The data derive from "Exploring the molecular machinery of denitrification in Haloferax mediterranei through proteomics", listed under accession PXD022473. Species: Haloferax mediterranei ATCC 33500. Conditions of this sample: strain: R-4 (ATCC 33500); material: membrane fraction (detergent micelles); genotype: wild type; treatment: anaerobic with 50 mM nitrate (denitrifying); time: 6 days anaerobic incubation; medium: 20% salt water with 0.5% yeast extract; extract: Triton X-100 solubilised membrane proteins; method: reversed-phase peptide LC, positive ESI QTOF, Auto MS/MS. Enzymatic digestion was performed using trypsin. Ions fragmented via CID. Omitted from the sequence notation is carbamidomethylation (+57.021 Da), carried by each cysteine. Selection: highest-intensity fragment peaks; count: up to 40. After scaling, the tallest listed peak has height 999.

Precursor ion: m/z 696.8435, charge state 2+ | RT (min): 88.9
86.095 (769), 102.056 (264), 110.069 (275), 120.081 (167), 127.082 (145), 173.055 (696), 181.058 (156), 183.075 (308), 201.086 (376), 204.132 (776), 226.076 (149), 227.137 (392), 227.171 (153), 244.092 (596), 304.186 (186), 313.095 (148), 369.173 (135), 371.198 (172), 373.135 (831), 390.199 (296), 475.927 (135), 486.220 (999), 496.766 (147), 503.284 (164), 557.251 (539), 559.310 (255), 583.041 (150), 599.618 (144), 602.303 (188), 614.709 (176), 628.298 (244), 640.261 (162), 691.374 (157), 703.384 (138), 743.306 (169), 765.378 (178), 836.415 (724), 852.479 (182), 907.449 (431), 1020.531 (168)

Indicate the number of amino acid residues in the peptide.
It contains 13 residues.

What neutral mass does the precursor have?
In daltons, 1391.672, from (m/z − 1.00728) × 2.

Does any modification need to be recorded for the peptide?
Yes, the peptide carries carbamylation on the N-terminus.

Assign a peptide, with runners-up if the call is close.
(+43.01)-EAELAADFLGEGK (high)

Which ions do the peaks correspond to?
204.13 -> y2 | 390.20 -> y4 | 503.28 -> y5 | 765.38 -> y7 | 836.42 -> y8 | 907.45 -> y9 | 1020.53 -> y10 | 173.06 -> b1 | 244.09 -> b2 | 373.14 -> b3 | 486.22 -> b4 | 557.25 -> b5 | 628.30 -> b6 | 743.31 -> b7 | 602.30 -> y12-NH3++ | 183.08 -> int AE-H2O | 201.09 -> int AE | 86.10 -> Imm-L/I | 102.06 -> Imm-E | 120.08 -> Imm-F